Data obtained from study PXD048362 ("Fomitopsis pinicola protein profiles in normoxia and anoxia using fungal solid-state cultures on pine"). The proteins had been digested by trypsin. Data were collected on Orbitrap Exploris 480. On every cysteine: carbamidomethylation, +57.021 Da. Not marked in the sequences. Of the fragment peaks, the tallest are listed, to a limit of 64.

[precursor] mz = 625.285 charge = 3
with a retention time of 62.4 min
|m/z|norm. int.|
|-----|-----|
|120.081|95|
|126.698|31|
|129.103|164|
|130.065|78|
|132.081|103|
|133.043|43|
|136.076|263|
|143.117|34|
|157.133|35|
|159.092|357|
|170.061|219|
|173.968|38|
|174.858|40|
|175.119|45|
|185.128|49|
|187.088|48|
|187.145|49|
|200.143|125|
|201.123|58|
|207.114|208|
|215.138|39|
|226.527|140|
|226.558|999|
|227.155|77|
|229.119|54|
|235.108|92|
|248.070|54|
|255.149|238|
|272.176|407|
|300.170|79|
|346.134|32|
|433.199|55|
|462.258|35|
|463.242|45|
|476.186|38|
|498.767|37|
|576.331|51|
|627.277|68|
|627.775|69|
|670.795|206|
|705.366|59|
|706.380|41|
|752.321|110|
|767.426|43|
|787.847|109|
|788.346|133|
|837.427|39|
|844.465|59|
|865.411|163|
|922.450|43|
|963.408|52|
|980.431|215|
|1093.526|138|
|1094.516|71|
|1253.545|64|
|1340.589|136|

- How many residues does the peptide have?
  Residues: 14.

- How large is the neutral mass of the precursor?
  First m/z − 1.00728, then × 3: 1872.833 Da.

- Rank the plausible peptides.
  WLAYSCLDCELCRK
P(correct): 99%

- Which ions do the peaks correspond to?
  {"y3 +CRK": 463.242, "y4 +L": 576.331, "y5 +E": 705.366, "y6 +C": 865.411, "y6^2": 433.199, "y7 +D": 980.431, "y8 +L": 1093.526, "y9 +C": 1253.545, "y9^2": 627.277, "y10 +S": 1340.589, "y10^2": 670.795, "y11^2 +Y": 752.321, "y12^2 +A": 787.847, "b2 +WL": 300.170, "y1-18": 129.103, "y7-17": 963.408, "a2": 272.176, "internal LA-28": 157.133, "internal LA": 185.128, "internal LD-28": 201.123, "internal AY-28": 207.114, "internal LD": 229.119, "internal AY": 235.108, "internal SC": 248.070, "imm(C(cam))": 133.043, "imm(Y)": 136.076, "imm(W)": 159.092, "y9^2 isotope": 627.775, "y12^2 isotope": 788.346}

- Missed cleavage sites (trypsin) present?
  1, namely after R13.

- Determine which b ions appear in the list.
  b2.